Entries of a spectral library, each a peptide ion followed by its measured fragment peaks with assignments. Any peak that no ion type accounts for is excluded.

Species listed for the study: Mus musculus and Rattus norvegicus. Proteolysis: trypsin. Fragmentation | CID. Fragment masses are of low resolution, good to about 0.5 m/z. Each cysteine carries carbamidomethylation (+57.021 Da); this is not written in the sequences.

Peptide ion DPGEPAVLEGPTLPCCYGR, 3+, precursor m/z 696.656
m/z: 371.15 | I: 2 "a4" / m/z: 399.09 | I: 14 "b4" / m/z: 406.59 | I: 23 "y6²⁺" / m/z: 463.24 | I: 2 "y7²⁺" / m/z: 483.21 | I: 2 "b10²⁺" / m/z: 555.18 | I: 4 "y4"
m/z: 562.22 | I: 13 "y9²⁺" / m/z: 573.23 | I: 15 "b12-H2O²⁺" / m/z: 581.92 | I: 11 "y10-H2O²⁺" / m/z: 590.68 | I: 11 "y10²⁺" / m/z: 629.78 | I: 58 "b13-H2O²⁺" / m/z: 638.92 | I: 5 "b13²⁺"
m/z: 655.29 | I: 7 "y11²⁺" / m/z: 666.32 | I: 12 "b7" / m/z: 715.30 | I: 5 "y5" / m/z: 779.31 | I: 8 "b8" / m/z: 812.27 | I: 100 "y6" / m/z: 836.35 | I: 23 "y15-H2O²⁺"
m/z: 845.41 | I: 9 "y15²⁺" / m/z: 908.40 | I: 13 "b9" / m/z: 925.39 | I: 6 "y7" / m/z: 965.43 | I: 11 "b10" / m/z: 1145.53 | I: 20 "b12-H2O" / m/z: 1163.58 | I: 7 "b12"
m/z: 1276.58 | I: 9 "b13"
Match confidence: 0.99